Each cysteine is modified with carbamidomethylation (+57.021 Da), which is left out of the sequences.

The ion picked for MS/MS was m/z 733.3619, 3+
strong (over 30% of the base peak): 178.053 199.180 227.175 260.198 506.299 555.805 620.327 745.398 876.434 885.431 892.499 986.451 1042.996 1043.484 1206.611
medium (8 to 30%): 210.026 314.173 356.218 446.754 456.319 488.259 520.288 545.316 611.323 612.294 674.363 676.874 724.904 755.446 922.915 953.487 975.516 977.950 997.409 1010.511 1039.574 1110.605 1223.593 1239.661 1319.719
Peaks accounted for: 545.316 (y4) | 674.363 (y5 +E) | 745.398 (y6 +A) | 876.434 (y7 +M) | 975.516 (y8 +V) | 488.259 (y8 2+) | 885.431 (y14 2+) | 986.451 (y16 2+ +SD) | 1042.996 (y17 2+ +L) | 227.175 (b2 +IL) | 1223.593 (b10) | 612.294 (b10 2+) | 977.950 (y16-NH3 2+) | 199.180 (a2)
ID: ILSDMRSQYEVMAEQNRK 90%
Modified residues: none
Monoisotopic mass: 2197.0620 Da
Mass error: +0.9 ppm
Matched intensity: 44%
Bond coverage: 8 of 17
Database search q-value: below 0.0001
Source protein: Keratin, type I cytoskeletal 19 (KRT19, P08727)
Probably co-isolated: LLEAFHNQGPVIK/2 at m/z 733.41, with 260.198 (y2) | 356.218 (b3) | 456.319 (y4) | 755.446 (y7) | 892.499 (y8) | 953.487 (b8) | 1010.511 (b9) | 1039.574 (y9) | 1110.605 (y10) | 1239.661 (y11) | 1319.719 (b12)

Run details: Organisms in this study: Homo sapiens and Mus musculus. Digested with trypsin. Note that the instrument was Q Exactive.